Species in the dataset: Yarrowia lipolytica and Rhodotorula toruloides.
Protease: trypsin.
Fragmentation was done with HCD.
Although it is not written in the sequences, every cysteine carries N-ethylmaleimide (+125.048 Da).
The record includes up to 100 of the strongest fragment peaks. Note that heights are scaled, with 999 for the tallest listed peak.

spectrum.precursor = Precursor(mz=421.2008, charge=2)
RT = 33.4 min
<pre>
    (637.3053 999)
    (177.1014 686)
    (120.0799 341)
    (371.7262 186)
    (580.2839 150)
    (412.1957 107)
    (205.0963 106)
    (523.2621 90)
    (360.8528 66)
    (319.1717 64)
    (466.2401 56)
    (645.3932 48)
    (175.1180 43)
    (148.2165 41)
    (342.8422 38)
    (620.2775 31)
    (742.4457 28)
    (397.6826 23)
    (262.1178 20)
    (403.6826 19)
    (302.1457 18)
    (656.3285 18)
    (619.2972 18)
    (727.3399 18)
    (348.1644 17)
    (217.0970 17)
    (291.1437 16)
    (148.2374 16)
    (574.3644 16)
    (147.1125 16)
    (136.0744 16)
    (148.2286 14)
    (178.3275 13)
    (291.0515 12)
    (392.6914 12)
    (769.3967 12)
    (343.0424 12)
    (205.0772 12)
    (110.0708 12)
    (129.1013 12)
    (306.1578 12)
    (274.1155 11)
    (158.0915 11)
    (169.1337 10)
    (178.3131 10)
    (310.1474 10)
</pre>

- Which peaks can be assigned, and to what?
  120.0799 is imm(F) | 158.0915 is y1-NH3 | 175.1180 is y1 | 177.1014 is a2 | 205.0963 is b2 | 262.1178 is b3 | 302.1457 is y3-NH3 | 310.1474 is y7-H2O++ | 319.1717 is y3 | 392.6914 is y8++ | 412.1957 is precursor-H2O++ | 466.2401 is y4 | 523.2621 is y5 | 580.2839 is y6 | 619.2972 is y7-H2O | 620.2775 is y7-NH3 | 637.3053 is y7

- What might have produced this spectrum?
  1) GFGGGFGSR | 99%

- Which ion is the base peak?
  m/z 637.3053 corresponds to y7, i.e. the last 7 residues (GGGFGSR), charge 1+.